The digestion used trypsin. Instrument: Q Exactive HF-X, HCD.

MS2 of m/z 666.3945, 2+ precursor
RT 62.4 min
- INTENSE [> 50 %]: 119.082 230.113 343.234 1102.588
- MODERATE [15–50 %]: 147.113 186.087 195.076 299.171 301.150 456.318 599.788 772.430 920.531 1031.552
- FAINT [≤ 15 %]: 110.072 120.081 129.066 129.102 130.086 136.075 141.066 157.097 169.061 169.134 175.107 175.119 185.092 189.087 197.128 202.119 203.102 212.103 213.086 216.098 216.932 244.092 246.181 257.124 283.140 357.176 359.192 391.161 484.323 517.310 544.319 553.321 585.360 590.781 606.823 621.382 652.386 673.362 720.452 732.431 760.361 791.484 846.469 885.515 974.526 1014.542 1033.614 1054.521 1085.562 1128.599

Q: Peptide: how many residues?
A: 12 residues in total.

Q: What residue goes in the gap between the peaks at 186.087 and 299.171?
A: The distance between the peaks is 113.084, which fits the residue mass of leucine or isoleucine (L/I), 113.084.

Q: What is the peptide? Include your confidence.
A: GQILEAVHPVIR (confidence 99%)

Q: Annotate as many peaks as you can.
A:
b2	186.09
y8	920.53
b3	299.17
y5	621.38
y9	1033.61
y4	484.32
y1	175.12
y7	791.48
b2-NH3	169.06
y6	720.45
H immonium	110.07
y9++	517.31
Apparently also in the isolation window: TQAGQNFELPVK, charge 2, m/z 666.35; its peaks: y1 147.11, b2 230.11, y2 246.18, b3 301.15, y3 343.23, y4 456.32, y5 585.36, y6 732.43, y7 846.47, y8 974.53, y9 1031.55, y10 1102.59